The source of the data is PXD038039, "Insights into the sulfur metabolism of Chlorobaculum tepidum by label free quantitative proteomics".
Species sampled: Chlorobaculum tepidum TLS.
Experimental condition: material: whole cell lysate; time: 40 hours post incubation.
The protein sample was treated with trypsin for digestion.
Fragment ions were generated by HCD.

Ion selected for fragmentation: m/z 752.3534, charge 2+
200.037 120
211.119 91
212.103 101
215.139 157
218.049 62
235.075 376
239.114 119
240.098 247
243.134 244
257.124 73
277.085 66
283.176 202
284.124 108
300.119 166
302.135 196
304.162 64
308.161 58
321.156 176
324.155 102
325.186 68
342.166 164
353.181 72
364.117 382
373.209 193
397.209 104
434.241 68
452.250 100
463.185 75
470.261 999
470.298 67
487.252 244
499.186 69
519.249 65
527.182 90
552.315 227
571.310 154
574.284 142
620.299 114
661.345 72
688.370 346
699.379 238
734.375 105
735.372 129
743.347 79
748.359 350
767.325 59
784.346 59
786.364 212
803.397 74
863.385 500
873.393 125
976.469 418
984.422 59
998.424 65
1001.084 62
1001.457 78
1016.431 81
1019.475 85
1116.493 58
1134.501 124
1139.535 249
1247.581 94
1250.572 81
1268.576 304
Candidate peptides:
1) QQIDSETMTPPEK 0.99
PTMs: none
Elemental formula: C62H102N16O25S
Calculated monoisotopic mass: 1502.6923 Da
Matched intensity: 30%
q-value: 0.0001
Protein: Hydrogenase/sulfur reductase, beta subunit (hydB-2, Q8KD08)
Location: 75-87
Observed mass: 1502.692 Da
Order not fixed by the main ion series: S5-E6, T7-M8, P11-K13
Marked peaks:
200.037 120 ?
211.119 91 ?
212.103 101 ?
215.139 157 ?
218.049 62 ?
235.075 376 ?
239.114 119 b(2)-H2O
240.098 247 b(2)-NH3
243.134 244 ?
257.124 73 b(2)
277.085 66 ?
283.176 202 ?
284.124 108 ?
300.119 166 ?
302.135 196 ?
304.162 64 ?
308.161 58 ?
321.156 176 ?
324.155 102 int(PPE)
325.186 68 ?
342.166 164 ?
353.181 72 b(3)-NH3
364.117 382 ?
373.209 193 y(3)
397.209 104 ?
434.241 68 ?
452.250 100 y(4)-H2O
463.185 75 int(ETMT)
470.261 999 y(4)
470.298 67 ?
487.252 244 ?
499.186 69 ?
519.249 65 ?
527.182 90 ?
552.315 227 ?
571.310 154 y(5)
574.284 142 ?
620.299 114 ?
661.345 72 ?
688.370 346 ?
699.379 238 ?
734.375 105 ?
735.372 129 ?
743.347 79 parent-H2O^2+
748.359 350 ?
767.325 59 ?
784.346 59 b(7)-H2O
786.364 212 y(7)-NH3
803.397 74 y(7)
863.385 500 ?
873.393 125 ?
976.469 418 ?
984.422 59 ?
998.424 65 ?
1001.084 62 ?
1001.457 78 y(9)-H2O
1016.431 81 b(9)-H2O
1019.475 85 y(9)
1116.493 58 y(10)-H2O
1134.501 124 y(10)
1139.535 249 ?
1247.581 94 y(11)
1250.572 81 ?
1268.576 304 ?
Probably co-isolated: SM(ox)EYIDQTTNER, charge 2, m/z 751.82; its peaks: b(2) 235.075, y(2) 304.162, b(3) 364.117, y(4) 519.249, b(4) 527.182, y(5) 620.299, y(6) 748.359, y(7) 863.385, y(8) 976.469, y(9) 1139.535, y(10) 1268.576